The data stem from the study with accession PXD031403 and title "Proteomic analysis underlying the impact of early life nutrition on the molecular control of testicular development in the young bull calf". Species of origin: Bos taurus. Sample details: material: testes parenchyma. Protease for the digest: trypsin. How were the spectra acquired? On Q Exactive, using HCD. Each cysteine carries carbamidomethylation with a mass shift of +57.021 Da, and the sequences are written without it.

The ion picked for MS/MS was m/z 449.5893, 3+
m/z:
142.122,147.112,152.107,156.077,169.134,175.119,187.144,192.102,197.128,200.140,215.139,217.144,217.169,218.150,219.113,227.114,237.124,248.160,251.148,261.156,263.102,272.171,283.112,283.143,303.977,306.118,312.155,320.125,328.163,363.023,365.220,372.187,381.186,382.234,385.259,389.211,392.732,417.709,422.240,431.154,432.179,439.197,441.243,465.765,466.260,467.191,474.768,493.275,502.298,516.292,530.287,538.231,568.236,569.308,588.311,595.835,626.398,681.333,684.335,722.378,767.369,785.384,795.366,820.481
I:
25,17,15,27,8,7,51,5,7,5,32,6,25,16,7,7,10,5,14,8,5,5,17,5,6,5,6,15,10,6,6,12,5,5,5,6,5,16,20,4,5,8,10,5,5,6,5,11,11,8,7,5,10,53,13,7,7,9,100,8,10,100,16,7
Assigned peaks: y1 +R = 175.119, y2 +P = 272.171, y3 +L = 385.259, y5 +LQ = 626.398, y6²⁺ +H = 382.234, y7 +G = 820.481, y8²⁺ +Q = 474.768, y10²⁺ +LE = 595.835, y8-NH3²⁺ = 466.260, y9-H2O²⁺ = 530.287
Proposed peptide: GVLEQGHLQLPR
Probability: 90%
Modifications: none | Mass error: -0.4 ppm | Matched intensity: 7% | Measured neutral mass: 1345.746 Da | Stretches of unproven order: G1-V2, L3-E4, L8-Q9